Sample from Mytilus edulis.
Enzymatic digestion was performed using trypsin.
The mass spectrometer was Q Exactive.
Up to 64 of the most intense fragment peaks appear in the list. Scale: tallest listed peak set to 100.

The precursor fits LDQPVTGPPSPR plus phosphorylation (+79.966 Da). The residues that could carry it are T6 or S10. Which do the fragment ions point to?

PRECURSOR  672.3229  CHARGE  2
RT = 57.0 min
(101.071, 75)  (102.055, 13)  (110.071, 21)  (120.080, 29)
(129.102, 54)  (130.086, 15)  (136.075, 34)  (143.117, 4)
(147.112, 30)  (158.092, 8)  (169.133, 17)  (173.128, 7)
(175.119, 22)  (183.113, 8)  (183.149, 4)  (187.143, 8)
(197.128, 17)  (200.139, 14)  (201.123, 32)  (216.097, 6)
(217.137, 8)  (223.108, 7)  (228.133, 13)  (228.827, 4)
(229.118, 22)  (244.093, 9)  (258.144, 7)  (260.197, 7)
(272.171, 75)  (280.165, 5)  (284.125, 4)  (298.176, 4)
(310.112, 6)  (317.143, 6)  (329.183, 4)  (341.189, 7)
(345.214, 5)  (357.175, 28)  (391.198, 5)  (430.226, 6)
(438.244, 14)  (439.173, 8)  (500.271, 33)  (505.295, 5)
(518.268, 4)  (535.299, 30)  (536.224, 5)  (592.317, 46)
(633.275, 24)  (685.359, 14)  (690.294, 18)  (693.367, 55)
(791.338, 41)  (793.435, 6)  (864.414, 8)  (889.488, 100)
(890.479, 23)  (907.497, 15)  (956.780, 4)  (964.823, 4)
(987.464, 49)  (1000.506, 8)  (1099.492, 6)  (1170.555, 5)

The modified site is S10, giving LDQPVTGPPS(ph)PR. A fit to y3 at 439.173, y5 at 633.275 and y6 at 690.294 is obtained with S10 and not with T6.

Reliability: 0.99
Explained peaks: {"101.071": "Q immonium", "158.092": "y1-NH3", "169.133": "PV-CO internal", "175.119": "y1", "197.128": "PV internal", "201.123": "a2", "216.097": "DQ-CO internal", "229.118": "b2", "244.093": "DQ internal", "258.144": "VTG internal", "272.171": "y2", "280.165": "PVT-H2O internal", "298.176": "PVT internal", "329.183": "a3", "341.189": "y3-H3PO4", "357.175": "b3", "438.244": "y4-H3PO4", "439.173": "y3", "535.299": "y5-H3PO4", "536.224": "y4", "592.317": "y6-H3PO4", "633.275": "y5", "690.294": "y6", "791.338": "y7", "889.488": "y9-H3PO4", "987.464": "y9"}